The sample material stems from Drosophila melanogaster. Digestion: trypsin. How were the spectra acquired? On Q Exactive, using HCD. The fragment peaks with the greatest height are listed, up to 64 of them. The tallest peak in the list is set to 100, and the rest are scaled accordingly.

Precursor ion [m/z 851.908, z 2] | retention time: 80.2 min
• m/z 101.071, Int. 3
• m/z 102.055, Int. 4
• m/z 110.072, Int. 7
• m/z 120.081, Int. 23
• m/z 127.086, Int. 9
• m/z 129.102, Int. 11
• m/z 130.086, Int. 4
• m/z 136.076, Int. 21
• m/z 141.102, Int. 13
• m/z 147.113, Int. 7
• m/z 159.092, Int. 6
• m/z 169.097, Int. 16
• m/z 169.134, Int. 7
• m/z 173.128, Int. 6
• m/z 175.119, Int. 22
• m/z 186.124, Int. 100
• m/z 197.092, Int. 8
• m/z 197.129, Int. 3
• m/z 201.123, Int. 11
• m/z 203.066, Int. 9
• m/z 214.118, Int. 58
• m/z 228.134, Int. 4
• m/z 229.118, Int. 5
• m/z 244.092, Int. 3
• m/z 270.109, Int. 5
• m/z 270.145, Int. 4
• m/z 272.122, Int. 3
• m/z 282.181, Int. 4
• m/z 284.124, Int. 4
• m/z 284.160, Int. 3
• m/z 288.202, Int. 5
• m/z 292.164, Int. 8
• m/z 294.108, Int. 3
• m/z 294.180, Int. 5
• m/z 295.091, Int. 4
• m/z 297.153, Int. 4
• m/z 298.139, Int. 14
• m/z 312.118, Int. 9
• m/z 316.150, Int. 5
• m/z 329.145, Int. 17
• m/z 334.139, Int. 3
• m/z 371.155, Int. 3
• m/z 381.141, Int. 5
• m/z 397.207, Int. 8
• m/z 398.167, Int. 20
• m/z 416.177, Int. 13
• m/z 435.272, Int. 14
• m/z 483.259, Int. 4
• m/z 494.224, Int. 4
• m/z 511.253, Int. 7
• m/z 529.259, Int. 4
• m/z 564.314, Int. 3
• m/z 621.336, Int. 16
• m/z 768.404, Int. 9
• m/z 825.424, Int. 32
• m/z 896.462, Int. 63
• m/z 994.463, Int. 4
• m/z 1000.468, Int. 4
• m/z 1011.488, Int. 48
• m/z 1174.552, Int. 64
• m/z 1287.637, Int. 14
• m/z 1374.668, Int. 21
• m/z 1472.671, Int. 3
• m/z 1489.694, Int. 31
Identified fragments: y1 = 175.119, y2 = 288.202, y3 = 435.272, y4 = 564.314, y5 = 621.336, y6 = 768.404, y7 = 825.424, y8 = 896.462, y9 = 1011.488, y10 = 1174.552, y11 = 1287.637, y12 = 1374.668, y13 = 1489.694, b2 = 214.118, b3 = 329.145, b4 = 416.177, b5 = 529.259, y9-NH3 = 994.463, y13-NH3 = 1472.671, b2-NH3 = 197.092, b3-NH3 = 312.118, b4-H2O = 398.167, b5-H2O = 511.253, a2 = 186.124, internal-SL-CO = 173.128, internal-SL = 201.123, internal-DS = 203.066, internal-DAG = 244.092, internal-DSL-H2O = 298.139, internal-DSL = 316.150, internal-FGE = 334.139, immonium E = 102.055, immonium F = 120.081, immonium Y = 136.076
Peptide matches:
1. NVDSLYDAGFGEFLR	very high
Elemental formula: C77H111N19O25
Calculated mass: 1701.7999 Da
Explained intensity: 80%
Cleavages seen: 13 of 14
Protein match: DREF transcription factor (Dref, O96083)
Observed mass: 1701.801 Da